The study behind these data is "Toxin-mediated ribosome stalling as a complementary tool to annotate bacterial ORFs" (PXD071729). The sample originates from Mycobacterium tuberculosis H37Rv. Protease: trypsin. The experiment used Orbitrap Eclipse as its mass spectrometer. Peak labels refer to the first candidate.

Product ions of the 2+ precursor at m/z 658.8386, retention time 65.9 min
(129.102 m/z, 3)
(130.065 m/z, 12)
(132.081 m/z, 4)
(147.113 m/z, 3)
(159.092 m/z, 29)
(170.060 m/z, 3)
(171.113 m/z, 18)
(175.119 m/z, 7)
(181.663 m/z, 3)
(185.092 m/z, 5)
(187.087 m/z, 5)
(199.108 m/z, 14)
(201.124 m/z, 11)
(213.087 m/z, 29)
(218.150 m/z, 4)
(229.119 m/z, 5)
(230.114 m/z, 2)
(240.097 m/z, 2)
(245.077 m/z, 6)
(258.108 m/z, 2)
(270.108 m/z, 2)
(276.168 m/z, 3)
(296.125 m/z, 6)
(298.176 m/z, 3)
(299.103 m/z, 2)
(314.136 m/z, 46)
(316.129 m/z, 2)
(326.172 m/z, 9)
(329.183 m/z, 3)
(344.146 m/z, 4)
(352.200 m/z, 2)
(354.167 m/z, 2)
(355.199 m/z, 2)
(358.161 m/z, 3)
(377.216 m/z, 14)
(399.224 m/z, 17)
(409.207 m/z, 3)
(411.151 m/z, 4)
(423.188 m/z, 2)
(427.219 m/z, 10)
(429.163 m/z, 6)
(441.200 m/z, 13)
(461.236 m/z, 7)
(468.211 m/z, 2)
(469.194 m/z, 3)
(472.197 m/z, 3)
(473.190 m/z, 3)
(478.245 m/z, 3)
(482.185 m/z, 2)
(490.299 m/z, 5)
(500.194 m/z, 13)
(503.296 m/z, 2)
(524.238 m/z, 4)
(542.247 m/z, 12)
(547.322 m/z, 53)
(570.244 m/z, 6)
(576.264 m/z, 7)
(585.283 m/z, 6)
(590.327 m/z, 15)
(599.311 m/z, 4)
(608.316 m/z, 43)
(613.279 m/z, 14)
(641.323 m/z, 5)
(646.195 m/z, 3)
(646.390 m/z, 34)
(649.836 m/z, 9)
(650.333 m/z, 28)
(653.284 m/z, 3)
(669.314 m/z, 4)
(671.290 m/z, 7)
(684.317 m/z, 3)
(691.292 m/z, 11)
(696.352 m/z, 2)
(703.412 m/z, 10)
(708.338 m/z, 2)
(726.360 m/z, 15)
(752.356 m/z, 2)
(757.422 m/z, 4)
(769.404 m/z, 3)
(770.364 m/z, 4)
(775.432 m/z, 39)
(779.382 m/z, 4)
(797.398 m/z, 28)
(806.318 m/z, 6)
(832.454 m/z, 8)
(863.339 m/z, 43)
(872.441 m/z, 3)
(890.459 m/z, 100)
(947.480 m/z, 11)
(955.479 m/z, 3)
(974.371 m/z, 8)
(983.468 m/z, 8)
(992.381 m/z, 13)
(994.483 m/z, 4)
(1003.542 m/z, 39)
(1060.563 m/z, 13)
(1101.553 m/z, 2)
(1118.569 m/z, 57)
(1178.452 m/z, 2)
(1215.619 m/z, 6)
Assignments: 171.113 a2; 175.119 y1; 185.092 internal PD-CO; 199.108 b2; 201.124 internal DI-CO; 213.087 internal PD; 229.119 internal DI; 245.077 internal DE; 276.168 y2; 296.125 b3-H2O; 314.136 b3; 326.172 internal PDI; 344.146 internal DID; 358.161 internal IDE; 377.216 y3; 399.224 a4; 409.207 b4-H2O; 427.219 b4; 441.200 internal PDID; 473.190 internal DIDE; 490.299 y4; 524.238 b5-H2O; 542.247 b5; 547.322 y5; 570.244 internal PDIDE; 599.311 y11-H2O++; 608.316 y11++; 646.390 y6; 649.836 precursor-H2O++; 653.284 b6-H2O; 669.314 internal PDIDEV; 671.290 b6; 757.422 y7-H2O; 770.364 b7; 775.432 y7; 890.459 y8; 1003.542 y9; 1101.553 y10-NH3; 1118.569 y10; 1215.619 y11
Plausible peptides:
1) TPDIDEVGITTR 0.99
Modifications: none
Formula: C55H93N15O22
Error: +0.5 ppm
Cleavages seen: 11 of 11
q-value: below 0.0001
Source protein: Alanine--tRNA ligase (alaS, P9WFW7)
Protein positions: 68-79
Residues the ladder does not order: none
Probably mixed in: TC[Carbamidomethyl]THILAWEGDDDNEAK, 3+, precursor 658.95. Ions: 147.113 y1; 218.150 y2; 461.236 y4; 500.194 b4; 576.264 y5; 613.279 b5; 691.292 y6; 726.360 b6; 797.398 b7; 806.318 y7; 863.339 y8; 992.381 y9